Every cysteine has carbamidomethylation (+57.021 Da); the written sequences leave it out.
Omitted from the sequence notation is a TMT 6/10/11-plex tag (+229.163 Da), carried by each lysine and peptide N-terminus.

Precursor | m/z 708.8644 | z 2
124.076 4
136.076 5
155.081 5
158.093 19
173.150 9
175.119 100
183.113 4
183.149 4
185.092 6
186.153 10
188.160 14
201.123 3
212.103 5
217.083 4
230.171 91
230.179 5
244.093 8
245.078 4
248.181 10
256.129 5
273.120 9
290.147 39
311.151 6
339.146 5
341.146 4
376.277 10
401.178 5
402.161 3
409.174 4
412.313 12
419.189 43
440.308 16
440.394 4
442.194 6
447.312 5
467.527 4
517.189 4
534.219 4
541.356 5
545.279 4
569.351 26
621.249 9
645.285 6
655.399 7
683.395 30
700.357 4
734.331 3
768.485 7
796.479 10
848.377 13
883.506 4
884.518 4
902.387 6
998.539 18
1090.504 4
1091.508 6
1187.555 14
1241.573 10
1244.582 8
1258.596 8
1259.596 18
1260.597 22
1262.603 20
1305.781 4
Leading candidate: PLENLSDEDR (very strong)
Elemental formula: C56[13C]4H98N15[15N]O23 | Calculated mass: 1415.7095 Da | Precursor mass error: +3.3 ppm | Matched intensity: 66% | Backbone bonds with an ion: 9 of 9 | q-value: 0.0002 | Protein: Formin-like protein 2 (Fmnl2, A2APV2) | Species: Mus musculus | Neutral mass: 1415.714 Da
Annotation: 158.093: y1-NH3, 175.119: y1, 183.113: internal LS-H2O, 201.123: internal LS, 217.083: internal DE-CO, 230.171: cleaved tag, 244.093: internal EN, 245.078: internal DE, 273.120: y2-NH3, 290.147: y2, 401.178: y3-H2O, 402.161: y3-NH3, 412.313: a2, 419.189: y3, 440.308: b2, 517.189: y4-NH3, 534.219: y4, 541.356: a3, 569.351: b3, 621.249: y5, 655.399: a4, 683.395: b4, 700.357: prec-NH3 2+, 734.331: y6, 768.485: a5, 796.479: b5, 848.377: y7, 883.506: b6, 998.539: b7, 1090.504: y9

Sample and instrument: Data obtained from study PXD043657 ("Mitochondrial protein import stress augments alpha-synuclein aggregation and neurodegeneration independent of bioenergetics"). The specimen is from Mus musculus. Triton X-100 insoluble spinal cord fraction, EasyPep trypsin/Lys-C digestion, TMT labelling, pooled, high-pH reversed-phase fractionation into 8 fractions, 135 min nanoLC gradient, Orbitrap Fusion Lumos, MS2 at 50k resolution. Proteolytic enzyme: trypsin. Mass spectrometer used: Orbitrap Fusion Lumos.